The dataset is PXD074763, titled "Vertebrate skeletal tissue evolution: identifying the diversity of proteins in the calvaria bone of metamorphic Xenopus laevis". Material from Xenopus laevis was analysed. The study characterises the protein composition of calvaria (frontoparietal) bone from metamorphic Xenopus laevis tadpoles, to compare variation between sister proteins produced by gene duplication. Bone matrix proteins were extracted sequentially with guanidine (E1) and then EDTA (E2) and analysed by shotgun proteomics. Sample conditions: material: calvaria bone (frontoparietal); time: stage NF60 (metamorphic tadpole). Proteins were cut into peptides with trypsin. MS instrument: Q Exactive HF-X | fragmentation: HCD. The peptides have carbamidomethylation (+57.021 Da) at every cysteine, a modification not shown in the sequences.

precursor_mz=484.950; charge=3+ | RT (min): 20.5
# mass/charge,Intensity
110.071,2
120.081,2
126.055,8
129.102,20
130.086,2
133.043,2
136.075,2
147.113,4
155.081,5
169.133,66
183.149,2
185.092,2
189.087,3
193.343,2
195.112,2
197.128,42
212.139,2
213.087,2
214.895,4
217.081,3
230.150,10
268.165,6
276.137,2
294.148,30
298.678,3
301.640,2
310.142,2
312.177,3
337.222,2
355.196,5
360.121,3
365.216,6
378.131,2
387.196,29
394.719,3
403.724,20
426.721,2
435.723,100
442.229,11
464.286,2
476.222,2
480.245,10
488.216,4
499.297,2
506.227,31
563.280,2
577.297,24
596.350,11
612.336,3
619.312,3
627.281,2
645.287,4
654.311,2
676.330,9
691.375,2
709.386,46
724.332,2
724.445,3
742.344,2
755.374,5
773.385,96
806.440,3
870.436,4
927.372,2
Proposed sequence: KMENIIKPINPR
Probability: 90%
Lower-ranked matches: none found
Modifications: none
Molecular formula: C64H113N19O17S
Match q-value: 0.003
From protein: Vitamin K-dependent protein S (pros1.L, A0A8J0UCB6)
Protein positions: 480-491
Organism: Xenopus laevis
Measured neutral mass: 1451.828 Da
Fragment assignments: y5^2 (298.68); y4 (499.30); y5 (596.35); y6 (724.45)
Probably co-isolated: VPPGLPDM(ox)K [z=2] - y1 (147.11); b2 (197.13); y2 (294.15); b5 (464.29); y4 (506.23); y5 (619.31); y6 (676.33); y7 (773.39); y8 (870.44)